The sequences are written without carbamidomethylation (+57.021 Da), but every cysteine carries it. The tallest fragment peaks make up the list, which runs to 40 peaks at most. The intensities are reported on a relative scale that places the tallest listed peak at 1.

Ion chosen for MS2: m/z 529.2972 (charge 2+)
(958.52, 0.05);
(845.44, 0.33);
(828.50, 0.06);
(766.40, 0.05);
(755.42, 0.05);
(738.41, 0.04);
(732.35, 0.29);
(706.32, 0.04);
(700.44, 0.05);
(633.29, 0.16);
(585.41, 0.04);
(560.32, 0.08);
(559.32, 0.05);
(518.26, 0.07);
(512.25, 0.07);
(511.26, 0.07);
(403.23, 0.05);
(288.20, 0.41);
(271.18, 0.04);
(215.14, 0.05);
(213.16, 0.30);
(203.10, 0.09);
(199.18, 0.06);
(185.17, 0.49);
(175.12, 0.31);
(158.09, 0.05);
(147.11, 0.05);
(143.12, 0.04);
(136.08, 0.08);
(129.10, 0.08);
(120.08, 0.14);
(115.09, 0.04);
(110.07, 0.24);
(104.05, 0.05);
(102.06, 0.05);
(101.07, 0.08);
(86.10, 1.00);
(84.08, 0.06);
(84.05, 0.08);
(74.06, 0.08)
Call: VLIVDDDIR (almost certain, 99%)
Molecular formula: C46H80N12O16
Bond coverage: 8 of 8
Protein match: histidine kinase (rcsC, A0ABY3YXY5)
Position in protein: 1717-1725
Explained peaks: immonium L/I 86.10; y1-NH3 158.09; y1 175.12; a2 185.17; b2 213.16; y2-NH3 271.18; y2 288.20; y3 403.23; y4 518.26; y5 633.29; y6 732.35; y7 845.44; y8 958.52

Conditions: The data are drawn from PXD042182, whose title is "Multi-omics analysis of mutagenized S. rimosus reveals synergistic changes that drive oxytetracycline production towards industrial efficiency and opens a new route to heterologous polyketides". The material is from Streptomyces rimosus subsp. rimosus. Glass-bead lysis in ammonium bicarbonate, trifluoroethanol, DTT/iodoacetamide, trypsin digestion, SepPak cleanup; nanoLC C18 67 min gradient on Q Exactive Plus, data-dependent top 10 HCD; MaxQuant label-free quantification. Digest: trypsin. Processing: isotope clusters collapsed and converted to charge 1; other peaks left as measured.